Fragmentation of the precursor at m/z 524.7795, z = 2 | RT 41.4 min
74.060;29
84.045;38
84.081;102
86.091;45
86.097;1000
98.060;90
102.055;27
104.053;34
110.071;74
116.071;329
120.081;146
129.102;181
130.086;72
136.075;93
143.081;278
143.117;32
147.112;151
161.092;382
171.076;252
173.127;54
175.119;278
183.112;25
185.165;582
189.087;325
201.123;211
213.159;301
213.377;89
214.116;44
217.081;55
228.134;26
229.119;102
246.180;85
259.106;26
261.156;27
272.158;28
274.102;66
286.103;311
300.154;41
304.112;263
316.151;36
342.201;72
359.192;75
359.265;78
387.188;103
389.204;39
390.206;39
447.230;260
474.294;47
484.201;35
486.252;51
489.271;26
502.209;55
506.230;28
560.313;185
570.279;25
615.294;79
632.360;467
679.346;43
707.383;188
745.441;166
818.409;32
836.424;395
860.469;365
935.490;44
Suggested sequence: STDIASDLVK
Certainty: 0.99
PTMs: none; Monoisotopic mass: 1047.5448 Da; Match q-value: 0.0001
Peak annotations:
- 74.060: Imm-T
- 84.081: Imm-K-NH3
- 86.097: Imm-L/I
- 129.102: y1-H2O+
- 130.086: y1-NH3+
- 147.112: y1+
- 161.092: a2+
- 171.076: b2-H2O+
- 189.087: b2+
- 201.123: internal-DI-CO
- 217.081: internal-TD
- 229.119: internal-DI
- 246.180: y2+
- 272.158: y5-H2O++
- 274.102: internal-ASD
- 286.103: b3-H2O+
- 300.154: internal-DIA
- 304.112: b3+
- 316.151: internal-SDL
- 359.265: y3+
- 387.188: internal-DIAS
- 474.294: y4+
- 632.360: y6+
- 745.441: y7+
- 860.469: y8+
Probably mixed in: IVEFIGSQR/2 at m/z 524.79, with y1+ 175.119, b2+ 213.159, b3+ 342.201, y3+ 390.206, y4+ 447.230, b4+ 489.271, y5+ 560.313, y6+ 707.383, y7+ 836.424, y8+ 935.490

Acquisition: The sample was prepared from Maribacter sp. MAR_2009_72. The sample: strain: MAR_2009_72 (DSM 29384); material: cells; medium: HaHa_100V with 0.3 g/L casamino acids; treatment: galactose; dose: 2 g/L; time: harvest at OD600 0.25. Proteolysis was carried out with trypsin. Tandem mass spectra were obtained on Q Exactive HF by means of HCD fragmentation.